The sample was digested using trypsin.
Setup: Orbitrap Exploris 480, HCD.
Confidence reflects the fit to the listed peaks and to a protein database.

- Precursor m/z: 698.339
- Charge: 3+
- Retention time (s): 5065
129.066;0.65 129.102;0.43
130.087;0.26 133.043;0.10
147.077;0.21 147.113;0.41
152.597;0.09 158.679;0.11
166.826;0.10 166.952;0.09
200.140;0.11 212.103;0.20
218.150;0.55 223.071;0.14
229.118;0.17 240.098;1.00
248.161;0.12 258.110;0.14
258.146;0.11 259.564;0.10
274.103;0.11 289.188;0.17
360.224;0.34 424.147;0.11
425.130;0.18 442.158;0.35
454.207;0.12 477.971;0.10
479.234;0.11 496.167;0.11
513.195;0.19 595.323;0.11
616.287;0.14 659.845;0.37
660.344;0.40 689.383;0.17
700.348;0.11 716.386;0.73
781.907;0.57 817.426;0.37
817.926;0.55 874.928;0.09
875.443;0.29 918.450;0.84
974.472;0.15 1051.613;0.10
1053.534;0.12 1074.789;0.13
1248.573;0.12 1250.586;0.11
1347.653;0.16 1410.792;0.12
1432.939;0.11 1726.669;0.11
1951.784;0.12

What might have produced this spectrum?
EQSDAMLERAC[+57.0215]LTVEAAAK
Match confidence: 99%

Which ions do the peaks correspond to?
147.113 is y1 | 218.150 is y2 | 289.188 is y3 | 360.224 is y4 | 689.383 is y7 | 595.323 is y11^2 | 659.845 is y12^2 | 716.386 is y13^2 | 781.907 is y14^2 | 817.426 is y15^2 | 874.928 is y16^2 | 918.450 is y17^2 | 258.110 is b2 | 129.102 is y1-H2O | 130.087 is y1-NH3 | 200.140 is y2-H2O | 240.098 is b2-H2O | 442.158 is b4-H2O | 513.195 is b5-H2O | 229.118 is VE internal | 274.103 is SDA internal | 133.043 is imm C(cam) | 660.344 is y12^2 iso1 | 817.926 is y15^2 iso1

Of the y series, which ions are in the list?
y1, y2, y3, y4, y7, y11, y12, y13, y14, y15, y16 and y17.